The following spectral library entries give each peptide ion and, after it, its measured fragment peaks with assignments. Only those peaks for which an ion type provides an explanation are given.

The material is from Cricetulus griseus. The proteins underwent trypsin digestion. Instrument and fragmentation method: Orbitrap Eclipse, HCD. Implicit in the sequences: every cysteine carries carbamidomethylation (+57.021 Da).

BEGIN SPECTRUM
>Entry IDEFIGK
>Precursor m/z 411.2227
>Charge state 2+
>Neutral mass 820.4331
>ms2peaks
86.096|100.0 (imm(L/I))
708.355|32.9 (y6)
201.123|24.8 (a2)
120.081|20.7 (imm(F))
204.134|15.9 (y2)
593.327|12.0 (y5)
392.144|10.8 (DEF internal)
229.118|9.7 (b2)
129.102|9.5 (y1-H2O)
317.218|9.0 (y3)
147.112|7.8 (y1)
245.077|6.5 (DE internal)
464.289|4.6 (y4)
186.123|4.1 (y2-H2O)
130.086|3.8 (y1-NH3)
88.039|3.3 (imm(D))
575.322|3.2 (y5-H2O)
102.055|2.4 (imm(E))
277.119|2.1 (EF internal)
690.350|1.7 (y6-H2O)
249.124|1.2 (EF-CO internal)
END SPECTRUM
Reliability: high, 99%

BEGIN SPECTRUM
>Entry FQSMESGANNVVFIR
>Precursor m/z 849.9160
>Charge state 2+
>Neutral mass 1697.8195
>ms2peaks
1423.697|100.0 (y13)
1076.582|75.0 (y10)
276.134|51.8 (b2)
1205.625|47.8 (y11)
989.551|38.7 (y9)
435.271|28.2 (y3)
1336.660|24.4 (y12)
363.165|24.3 (b3)
259.107|19.1 (b2-NH3)
534.337|18.9 (y4)
175.119|18.1 (y1)
861.494|17.3 (y7)
345.155|12.7 (b3-H2O)
932.534|12.2 (y8)
288.204|8.5 (y2)
747.447|7.4 (y6)
1406.690|6.5 (y13-H2O iso1)
767.377|6.3 (y14-H2O^2)
1405.683|6.3 (y13-H2O)
633.411|5.9 (y5)
219.150|5.8 (VF-CO internal)
219.080|5.6 (SM internal)
191.085|5.5 (SM-CO internal)
348.124|5.4 (SME internal)
476.194|5.2 (b4-H2O)
247.144|5.1 (VF internal)
261.091|4.9 (ME internal)
330.113|3.8 (SME-H2O internal)
216.097|3.4 (QS internal)
248.139|3.2 (a2)
840.909|2.8 (parent-H2O^2)
477.184|2.3 (b4-NH3)
END SPECTRUM
Reliability: high, 99%

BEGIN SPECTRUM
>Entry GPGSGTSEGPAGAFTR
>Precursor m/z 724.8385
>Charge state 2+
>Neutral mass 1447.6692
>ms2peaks
776.403|100.0 (y8)
992.476|63.5 (y10)
1150.543|52.8 (y12)
719.380|42.1 (y7)
716.334|42.0 (parent-NH3^2)
905.444|40.3 (y9)
1294.591|36.8 (y14)
715.833|35.8 (parent-H2O^2)
1093.516|27.5 (y11)
299.134|25.7 (b4)
696.328|24.5 (y15^2)
533.285|23.4 (y5-H2O)
175.119|22.7 (y1)
155.081|22.2 (b2)
551.290|21.5 (y5)
423.233|18.0 (y3)
212.103|17.6 (b3)
439.188|16.9 (b6-H2O)
271.140|15.3 (a4)
1237.582|14.4 (y13)
281.124|13.7 (b4-H2O)
338.145|9.1 (b5-H2O)
276.166|9.1 (y2)
673.280|7.5 (b8)
1277.595|7.1 (y14-H2O iso1)
356.156|7.1 (b5)
526.224|6.5 (b7-H2O)
712.288|6.4 (b9-H2O)
1276.597|6.3 (y14-H2O)
974.470|5.5 (y10-H2O)
1219.566|5.4 (y13-H2O)
457.206|5.3 (b6)
END SPECTRUM
Reliability: high, 99%

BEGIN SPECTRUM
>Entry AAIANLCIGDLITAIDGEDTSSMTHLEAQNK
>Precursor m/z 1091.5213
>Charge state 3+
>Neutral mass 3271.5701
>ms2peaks
1224.076|100.0 (y23^2 iso1)
1360.135|54.0 (y25^2)
1223.572|53.5 (y23^2)
1762.755|45.9 (y16)
424.219|45.3 (b5-NH3)
1647.727|42.5 (y15)
256.165|41.3 (b3)
2047.953|38.3 (y19)
1280.124|36.8 (y24^2)
1024.467|32.1 (y19^2)
299.171|29.2 (IAN internal)
441.246|29.2 (b5)
537.302|27.7 (b6-NH3)
1875.843|25.8 (y17)
1474.197|24.7 (y27^2 iso1)
554.327|23.4 (b6)
1137.545|21.7 (y21^2)
460.251|21.3 (y4)
839.427|21.1 (y7)
1081.002|20.3 (y20^2)
1346.638|18.5 (y12)
881.876|18.4 (y16^2)
1461.666|18.1 (y13)
327.203|18.1 (b4)
940.479|17.6 (y8)
702.377|17.4 (y6)
1946.864|15.8 (y18)
1158.552|15.7 (y10)
589.287|15.0 (y5)
286.138|14.5 (IGD internal)
697.324|14.4 (b7-NH3)
446.168|12.7 (CIGD internal)
1473.708|12.5 (y27^2)
1745.741|12.4 (y16-NH3)
1071.521|12.2 (y9)
1351.623|10.8 (y25-NH3^2)
261.156|9.8 (y2)
END SPECTRUM
Reliability: high, 99%